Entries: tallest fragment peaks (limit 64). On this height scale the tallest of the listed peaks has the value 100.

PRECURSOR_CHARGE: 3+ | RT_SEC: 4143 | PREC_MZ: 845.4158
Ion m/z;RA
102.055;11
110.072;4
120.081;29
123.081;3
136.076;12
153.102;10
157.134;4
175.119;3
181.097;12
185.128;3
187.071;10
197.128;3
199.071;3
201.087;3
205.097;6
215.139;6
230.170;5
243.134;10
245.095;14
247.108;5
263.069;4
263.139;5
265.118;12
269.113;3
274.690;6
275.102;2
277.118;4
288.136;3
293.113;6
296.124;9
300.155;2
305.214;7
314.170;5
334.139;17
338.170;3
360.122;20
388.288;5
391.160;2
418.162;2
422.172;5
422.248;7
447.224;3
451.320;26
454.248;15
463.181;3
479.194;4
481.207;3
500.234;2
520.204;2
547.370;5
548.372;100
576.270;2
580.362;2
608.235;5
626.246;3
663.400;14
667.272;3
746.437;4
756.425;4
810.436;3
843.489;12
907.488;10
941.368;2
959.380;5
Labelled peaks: y2 (548.372) | Imm-F (120.081) | y1 (451.320) | internal-PM[+15.9949]D (360.122) | internal-FGE (334.139) | y5++ (454.248) | internal-PM[+15.9949] (245.095) | y3 (663.400) | y5-CH4SO (843.489) | a2 (265.118) | Imm-Y (136.076) | a1 (102.055) | internal-GE (187.071) | y5 (907.488) | internal-EI (243.134) | cleaved tag (305.214) | y5-CH4SO++ (422.248) | internal-FG (205.097) | b2 (293.113) | y2++ (274.690) | internal-EI-CO (215.139) | b3-H2O (422.172) | internal-IEA (314.170) | b5-H2O (608.235) | b8 (959.380) | internal-AI-CO (157.134) | internal-M[+15.9949]D (263.069) | b4-H2O (479.194) | y4-CH4SO (746.437) | internal-EF (277.118) | internal-EA (201.087) | y4 (810.436) | internal-AI (185.128) | b5 (626.246) | internal-FGEI (447.224) | internal-EFGE (463.181) | internal-FGEF (481.207) | internal-GEI (300.155) | b8-H2O (941.368) | internal-GEFG (391.160) | b2-H2O (275.102)
Proposed sequence: EYFGEFGEIEAIELPM[+15.9949]DPK[+304.2071] (prob. 0.90)
Modified residues: oxidation on M16 and a TMTpro tag on K19
Intensity explained: 81%
Cleavages seen: 8 of 18
Organism: Homo sapiens

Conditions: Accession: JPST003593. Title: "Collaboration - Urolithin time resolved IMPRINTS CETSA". The material is from Homo sapiens. Time-resolved IMPRINTS-CETSA was used to profile changes in protein thermal stability and abundance in HEK293 cells treated with urolithin. Cells from three biological replicates treated with DMSO or urolithin for 30 min, 2 h, 6 h and 12 h were heated and multiplexed with TMT16 labels, and each multiplex was fractionated before LC-MS. Experimental condition: strain: HEK293; material: cells; fraction: 2. The proteins had been digested by trypsin. Precursors were fragmented using HCD; instrument: Q Exactive.